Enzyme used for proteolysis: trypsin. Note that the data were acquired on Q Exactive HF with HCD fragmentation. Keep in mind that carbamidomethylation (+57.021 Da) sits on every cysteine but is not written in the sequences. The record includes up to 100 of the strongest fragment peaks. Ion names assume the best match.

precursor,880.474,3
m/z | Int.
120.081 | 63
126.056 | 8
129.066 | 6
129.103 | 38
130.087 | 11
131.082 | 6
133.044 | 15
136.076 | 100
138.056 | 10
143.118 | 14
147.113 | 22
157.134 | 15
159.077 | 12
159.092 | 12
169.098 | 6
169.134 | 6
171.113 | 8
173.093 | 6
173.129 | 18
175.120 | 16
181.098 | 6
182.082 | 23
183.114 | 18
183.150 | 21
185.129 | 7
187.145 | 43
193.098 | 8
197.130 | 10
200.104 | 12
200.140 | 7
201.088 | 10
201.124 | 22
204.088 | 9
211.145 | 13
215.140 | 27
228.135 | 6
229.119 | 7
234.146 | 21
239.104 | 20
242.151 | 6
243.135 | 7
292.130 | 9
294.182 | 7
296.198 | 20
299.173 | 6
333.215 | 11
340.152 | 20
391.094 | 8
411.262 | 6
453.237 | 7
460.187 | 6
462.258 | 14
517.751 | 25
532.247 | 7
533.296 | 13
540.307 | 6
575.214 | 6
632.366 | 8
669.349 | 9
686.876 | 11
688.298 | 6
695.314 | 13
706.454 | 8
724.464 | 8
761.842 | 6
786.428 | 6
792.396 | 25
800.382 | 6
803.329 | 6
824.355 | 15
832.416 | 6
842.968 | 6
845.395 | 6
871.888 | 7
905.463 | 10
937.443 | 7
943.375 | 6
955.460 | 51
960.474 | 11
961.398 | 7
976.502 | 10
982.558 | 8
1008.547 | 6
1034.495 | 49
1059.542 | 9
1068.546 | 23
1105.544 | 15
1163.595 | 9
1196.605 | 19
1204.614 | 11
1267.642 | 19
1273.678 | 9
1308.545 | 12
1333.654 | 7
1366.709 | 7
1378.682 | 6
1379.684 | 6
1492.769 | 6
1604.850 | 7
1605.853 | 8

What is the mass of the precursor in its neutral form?
Taking the proton mass 1.00728 off the m/z and then multiplying by 3 gives 2638.400 Da.

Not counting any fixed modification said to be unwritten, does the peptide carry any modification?
Modifications to report: none.

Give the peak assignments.
147.113 -> y(1), 234.146 -> y(2), 333.215 -> y(3), 462.258 -> y(4), 533.296 -> y(5), 632.366 -> y(6), 792.396 -> y(7), 955.460 -> y(8), 1068.546 -> y(9), 1196.605 -> y(10), 1267.642 -> y(11), 1366.709 -> y(12), 1163.595 -> y(20)²⁺, 201.124 -> b(2), 411.262 -> b(4), 724.464 -> b(7), 982.558 -> b(9), 1273.678 -> b(11), 129.103 -> y(1)-H2O, 130.087 -> y(1)-NH3, 937.443 -> y(8)-H2O, 183.114 -> b(2)-H2O, 296.198 -> b(3)-H2O, 706.454 -> b(7)-H2O, 173.129 -> a(2), 299.173 -> int QVA, 460.187 -> int CVAE, 540.307 -> int PLTVE, 669.349 -> int PLTVEE, 133.044 -> C(cam) immonium, 136.076 -> Y immonium

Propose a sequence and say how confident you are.
  VTLPLTVEEYQVAQLYCVAEVSK (99%)